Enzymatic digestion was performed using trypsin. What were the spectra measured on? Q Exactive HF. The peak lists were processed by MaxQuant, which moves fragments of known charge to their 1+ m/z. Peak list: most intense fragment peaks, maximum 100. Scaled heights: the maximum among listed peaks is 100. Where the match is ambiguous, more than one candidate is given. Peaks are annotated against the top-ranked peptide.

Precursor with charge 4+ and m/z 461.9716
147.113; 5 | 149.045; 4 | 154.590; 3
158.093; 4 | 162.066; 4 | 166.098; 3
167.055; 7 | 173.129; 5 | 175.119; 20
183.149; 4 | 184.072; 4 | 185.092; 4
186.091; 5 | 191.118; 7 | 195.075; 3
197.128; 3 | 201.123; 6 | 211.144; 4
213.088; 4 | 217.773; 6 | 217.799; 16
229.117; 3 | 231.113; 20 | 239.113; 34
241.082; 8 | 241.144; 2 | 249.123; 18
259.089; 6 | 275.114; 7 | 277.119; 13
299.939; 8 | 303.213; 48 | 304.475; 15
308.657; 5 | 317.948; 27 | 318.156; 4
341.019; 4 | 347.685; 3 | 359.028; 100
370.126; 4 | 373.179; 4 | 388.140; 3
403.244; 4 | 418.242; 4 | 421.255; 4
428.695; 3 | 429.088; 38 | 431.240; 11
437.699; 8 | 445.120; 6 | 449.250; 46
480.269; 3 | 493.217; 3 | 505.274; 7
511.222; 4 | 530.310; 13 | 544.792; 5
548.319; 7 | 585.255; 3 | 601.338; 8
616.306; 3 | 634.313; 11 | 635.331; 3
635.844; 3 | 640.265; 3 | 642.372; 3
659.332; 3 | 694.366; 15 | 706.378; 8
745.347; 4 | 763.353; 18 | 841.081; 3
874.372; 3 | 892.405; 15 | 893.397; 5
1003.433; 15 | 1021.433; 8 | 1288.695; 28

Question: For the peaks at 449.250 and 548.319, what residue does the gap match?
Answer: Taking the difference yields 99.069, in agreement with valine (V), residue mass 99.068.

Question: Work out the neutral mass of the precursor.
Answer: Multiplying (m/z − 1.00728) by 4 gives a neutral mass of 1843.857 Da.

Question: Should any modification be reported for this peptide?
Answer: Modifications to report: none.

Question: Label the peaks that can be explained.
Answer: 175.119 = y1 +R | 303.213 = y2 +K | 418.242 = y3 +D | 505.274 = y4 +S | 634.313 = y5 +E | 763.353 = y6 +E | 892.405 = y7 +E | 1021.433 = y8 +E | 511.222 = y8++ | 239.113 = b2 +HT | 449.250 = b4 +PL | 548.319 = b5 +V | 158.093 = y1-NH3 | 616.306 = y5-H2O | 308.657 = y5-H2O++ | 745.347 = y6-H2O | 373.179 = y6-H2O++ | 437.699 = y7-H2O++ | 1003.433 = y8-H2O | 640.265 = y10-H2O++ | 318.156 = b3-H2O | 431.240 = b4-H2O | 530.310 = b5-H2O | 421.255 = a4

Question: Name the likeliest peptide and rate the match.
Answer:
1. HTPLVEFEEEESDKR	confident

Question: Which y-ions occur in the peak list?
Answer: y1, y2, y3, y4, y5, y6, y7 and y8.